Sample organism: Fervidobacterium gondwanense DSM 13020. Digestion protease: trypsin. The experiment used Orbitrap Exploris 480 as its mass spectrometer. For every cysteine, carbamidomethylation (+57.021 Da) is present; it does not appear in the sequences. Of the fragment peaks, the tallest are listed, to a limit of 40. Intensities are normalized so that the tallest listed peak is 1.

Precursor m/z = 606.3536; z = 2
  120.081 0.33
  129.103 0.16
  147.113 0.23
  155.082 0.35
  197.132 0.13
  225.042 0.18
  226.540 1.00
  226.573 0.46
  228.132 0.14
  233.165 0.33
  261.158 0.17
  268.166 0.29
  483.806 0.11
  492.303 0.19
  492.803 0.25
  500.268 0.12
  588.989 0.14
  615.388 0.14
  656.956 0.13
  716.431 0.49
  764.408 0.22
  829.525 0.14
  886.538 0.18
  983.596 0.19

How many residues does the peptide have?
12 residues.

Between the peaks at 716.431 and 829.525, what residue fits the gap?
The observed gap, 113.094, agrees with the residue mass of leucine or isoleucine (L/I), 113.084.

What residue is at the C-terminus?
Lysine, i.e. K.

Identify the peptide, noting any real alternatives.
IDPGITALNLGK
Estimated confidence: confident, 99%

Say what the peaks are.
147.113 = y1, 615.388 = y6, 716.431 = y7, 829.525 = y8, 886.538 = y9, 983.596 = y10, 492.303 = y10^2, 129.103 = y1-18, 268.166 = internal PGI

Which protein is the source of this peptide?
ABC-type transport system, substrate-binding protein (SAMN02745226_01746, A0A1M7T9A5), residues 191 to 202.

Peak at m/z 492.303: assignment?
Peak at m/z 492.303, assigned y10^2: the last 10 residues (PGITALNLGK), charge 2+.

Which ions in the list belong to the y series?
y1, y6, y7, y8, y9 and y10.

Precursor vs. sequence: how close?
The calculated value is m/z 606.3533, and the resulting error is +0.4 ppm.